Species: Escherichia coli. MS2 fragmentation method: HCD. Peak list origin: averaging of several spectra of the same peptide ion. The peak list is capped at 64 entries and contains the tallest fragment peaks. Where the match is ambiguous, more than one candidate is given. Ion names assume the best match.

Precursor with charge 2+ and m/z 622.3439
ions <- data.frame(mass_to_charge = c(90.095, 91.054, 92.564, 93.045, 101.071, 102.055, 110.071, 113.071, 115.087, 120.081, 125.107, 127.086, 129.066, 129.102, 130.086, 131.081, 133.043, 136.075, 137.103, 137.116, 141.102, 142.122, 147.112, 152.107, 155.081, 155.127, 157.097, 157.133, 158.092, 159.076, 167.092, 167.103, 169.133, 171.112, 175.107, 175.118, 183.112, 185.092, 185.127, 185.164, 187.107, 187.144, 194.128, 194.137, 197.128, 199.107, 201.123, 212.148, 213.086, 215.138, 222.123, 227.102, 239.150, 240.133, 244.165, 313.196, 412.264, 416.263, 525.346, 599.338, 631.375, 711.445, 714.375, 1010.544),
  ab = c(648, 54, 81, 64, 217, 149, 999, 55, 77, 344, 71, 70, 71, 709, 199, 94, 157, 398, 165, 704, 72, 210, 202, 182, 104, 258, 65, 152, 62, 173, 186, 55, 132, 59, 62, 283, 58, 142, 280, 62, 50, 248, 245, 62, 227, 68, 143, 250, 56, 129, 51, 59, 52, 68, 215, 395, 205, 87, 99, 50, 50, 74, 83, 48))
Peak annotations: 155.127 [y1] | 212.148 [y2] | 313.196 [y3] | 412.264 [y4] | 525.346 [y5] | 711.445 [y7] | 215.138 [b2] | 137.116 [y1-H2O] | 194.137 [y2-H2O] | 197.128 [b2-H2O] | 187.144 [a2] | 133.043 [imm. C(cam)]
Peptide: LTTGC(cam)SVIVTGK(+8)
How sure: 99%
Chemical formula: C46[13C]6H94N12[15N]2O18S; Bonds covered: 7 of 11; Organism: Escherichia coli; Order taken from the database: L1-T2, T3-C5, S6-V7